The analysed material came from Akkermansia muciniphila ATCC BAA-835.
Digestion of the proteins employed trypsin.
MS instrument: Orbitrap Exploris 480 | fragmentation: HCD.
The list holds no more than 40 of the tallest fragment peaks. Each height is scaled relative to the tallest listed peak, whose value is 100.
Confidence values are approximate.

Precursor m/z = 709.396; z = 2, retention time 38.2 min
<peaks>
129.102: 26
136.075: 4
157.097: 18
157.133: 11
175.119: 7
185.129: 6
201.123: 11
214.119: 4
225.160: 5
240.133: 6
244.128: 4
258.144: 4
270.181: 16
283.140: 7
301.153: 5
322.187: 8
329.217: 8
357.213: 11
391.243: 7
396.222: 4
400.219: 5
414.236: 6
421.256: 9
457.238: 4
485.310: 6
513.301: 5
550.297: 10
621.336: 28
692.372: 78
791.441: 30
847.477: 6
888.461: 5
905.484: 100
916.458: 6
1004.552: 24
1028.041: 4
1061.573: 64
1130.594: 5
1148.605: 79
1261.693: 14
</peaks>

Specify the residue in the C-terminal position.
R, arginine.

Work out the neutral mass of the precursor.
Multiplying (m/z − 1.00728) by 2 gives a neutral mass of 1416.777 Da.

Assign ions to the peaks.
y1+ +R = 175.119, y2+ +F = 322.187, y3+ +V = 421.256, y4+ +E = 550.297, y5+ +A = 621.336, y6+ +A = 692.372, y7+ +V = 791.441, y7++ = 396.222, y8+ +N = 905.484, y9+ +V = 1004.552, y10+ +G = 1061.573, y11+ +S = 1148.605, y12+ +L = 1261.693, b2+ +GV = 157.097, b3+ +L = 270.181, b4+ +S = 357.213, b5+ +G = 414.236, b6+ +V = 513.301, y8-NH3+ = 888.461, y11-H2O+ = 1130.594, a2+ = 129.102, a4+ = 329.217, a6+ = 485.310, internal LS = 201.123, internal VN = 214.119, internal LSG-H2O = 240.133, internal SGV = 244.128, internal LSG = 258.144

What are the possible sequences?
GVLSGVNVAAEVFR [0.99]

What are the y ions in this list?
y1, y2, y3, y4, y5, y6, y7, y8, y9, y10, y11 and y12.